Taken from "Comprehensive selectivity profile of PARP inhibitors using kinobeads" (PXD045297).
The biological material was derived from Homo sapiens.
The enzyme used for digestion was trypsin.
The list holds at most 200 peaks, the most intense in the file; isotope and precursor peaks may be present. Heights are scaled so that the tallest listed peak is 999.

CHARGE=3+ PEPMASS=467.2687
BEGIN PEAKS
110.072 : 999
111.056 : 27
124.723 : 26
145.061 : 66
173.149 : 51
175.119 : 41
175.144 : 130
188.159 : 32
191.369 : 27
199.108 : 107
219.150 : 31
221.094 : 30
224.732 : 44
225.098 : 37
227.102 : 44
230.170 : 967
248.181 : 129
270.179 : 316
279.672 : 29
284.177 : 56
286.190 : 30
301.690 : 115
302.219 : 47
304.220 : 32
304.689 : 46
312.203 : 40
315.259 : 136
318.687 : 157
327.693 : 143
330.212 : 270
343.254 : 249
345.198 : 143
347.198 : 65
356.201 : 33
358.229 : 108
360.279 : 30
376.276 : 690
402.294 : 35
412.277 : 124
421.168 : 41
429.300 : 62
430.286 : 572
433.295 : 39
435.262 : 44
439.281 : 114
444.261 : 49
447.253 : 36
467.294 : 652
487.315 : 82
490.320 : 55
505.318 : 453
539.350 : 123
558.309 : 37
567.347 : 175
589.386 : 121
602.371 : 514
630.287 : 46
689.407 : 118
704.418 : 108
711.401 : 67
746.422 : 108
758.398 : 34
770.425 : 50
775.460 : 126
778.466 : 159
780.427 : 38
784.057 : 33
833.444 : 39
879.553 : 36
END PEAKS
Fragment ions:
376.276	y1 +K[TMT6plex]
505.318	y2 +E
602.371	y3 +P
301.690	y3++
689.407	y4 +S
746.422	y5 +G
833.444	y6 +S
343.254	b1 +[TMT6plex]-I
430.286	b2 +S
567.347	b3 +H
284.177	b3++
327.693	b4++ +S
711.401	b5 +G
356.201	b5++
487.315	y2-H2O
412.277	b2-H2O
318.687	b4-H2O++
347.198	b5-H2O++
780.427	b6-H2O
315.259	a1
402.294	a2
539.350	a3
145.061	internal-SG
199.108	internal-PE-CO
225.098	internal-SH
227.102	internal-PE
110.072	H immonium
230.170	tag ion
Candidate: [TMT6plex]-ISHSGSPEK[TMT6plex]
Match probability: 0.99
Other contenders: none close
Mods: a TMT 6/10/11-plex tag on the N-terminus and a TMT 6/10/11-plex tag on K9
Intensity explained: 64%
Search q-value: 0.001
From protein: BMP-2-inducible protein kinase (BMP2K, Q9NSY1)
Position in protein: 684-692
Measured neutral mass: 1398.784 Da
Specificity: one end was not made by the enzyme
Order not fixed by the main ion series: none